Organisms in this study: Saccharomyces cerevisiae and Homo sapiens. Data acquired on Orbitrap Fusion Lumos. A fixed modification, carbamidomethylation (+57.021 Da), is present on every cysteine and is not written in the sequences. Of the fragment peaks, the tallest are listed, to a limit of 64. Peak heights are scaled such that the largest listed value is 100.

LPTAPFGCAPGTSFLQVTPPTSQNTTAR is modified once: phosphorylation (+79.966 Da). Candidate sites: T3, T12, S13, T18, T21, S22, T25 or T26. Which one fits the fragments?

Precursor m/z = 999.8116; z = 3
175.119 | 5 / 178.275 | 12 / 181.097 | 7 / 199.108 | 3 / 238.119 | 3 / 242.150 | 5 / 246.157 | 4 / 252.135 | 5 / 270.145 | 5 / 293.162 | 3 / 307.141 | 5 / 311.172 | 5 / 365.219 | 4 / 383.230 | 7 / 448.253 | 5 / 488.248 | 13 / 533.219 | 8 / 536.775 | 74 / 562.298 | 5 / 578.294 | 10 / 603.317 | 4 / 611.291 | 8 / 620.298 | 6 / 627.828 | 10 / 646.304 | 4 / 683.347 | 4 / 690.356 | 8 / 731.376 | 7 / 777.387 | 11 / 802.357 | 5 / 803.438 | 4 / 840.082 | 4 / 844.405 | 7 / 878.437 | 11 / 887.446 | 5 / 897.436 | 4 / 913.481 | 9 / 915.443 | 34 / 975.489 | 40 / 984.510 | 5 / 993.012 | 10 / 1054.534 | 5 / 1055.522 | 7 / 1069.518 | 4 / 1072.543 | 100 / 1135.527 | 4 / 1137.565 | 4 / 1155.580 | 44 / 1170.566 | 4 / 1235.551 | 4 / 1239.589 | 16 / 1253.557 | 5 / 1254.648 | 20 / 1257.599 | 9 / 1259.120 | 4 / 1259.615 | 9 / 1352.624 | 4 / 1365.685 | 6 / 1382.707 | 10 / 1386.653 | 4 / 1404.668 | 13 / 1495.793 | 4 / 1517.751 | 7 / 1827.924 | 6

Ion(s) y10(2+) at 536.775, y9 at 975.489 and y10 at 1072.543: match for T18, no match for T21. Looking at y10(2+) at 536.775, y9 at 975.489 and y10 at 1072.543, the match is with T18, not with S22. The signal assigned to b13 at 1257.599, b14 at 1404.668 and b15 at 1517.751 is compatible with T18 and not with S13. The site is T18, and the peptide is written LPTAPFGCAPGTSFLQVT(ph)PPTSQNTTAR.

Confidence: 0.99
Assignments: y1 (175.119), PT-H2O internal (181.097), PT internal (199.108), LQ internal (242.150), y2 (246.157), PTA-H2O internal (252.135), PTA internal (270.145), b4-H2O (365.219), b4 (383.230), y4 (448.253), y9(2+) (488.248), PFGCA internal (533.219), y10(2+) (536.775), y5 (562.298), y11-H3PO4(2+) (578.294), PGTSFL internal (603.317), y12-H3PO4(2+) (627.828), y6 (690.356), y7 (777.387), b8 (844.405), y8 (878.437), a9 (887.446), b9-H2O (897.436), b9 (915.443), y9 (975.489), y19-H3PO4(2+) (993.012), y10-H2O (1054.534), y10-NH3 (1055.522), b11 (1069.518), y10 (1072.543), y11-H3PO4 (1155.580), b12 (1170.566), y11-H2O (1235.551), b13-H2O (1239.589), y11 (1253.557), y12-H3PO4 (1254.648), b13 (1257.599), y24-H3PO4(2+) (1259.120), y24-H3PO4(2+) M+1 (1259.615), y12 (1352.624), y13-H3PO4 (1382.707), b14-H2O (1386.653), b14 (1404.668), y14-H3PO4 (1495.793), b15 (1517.751)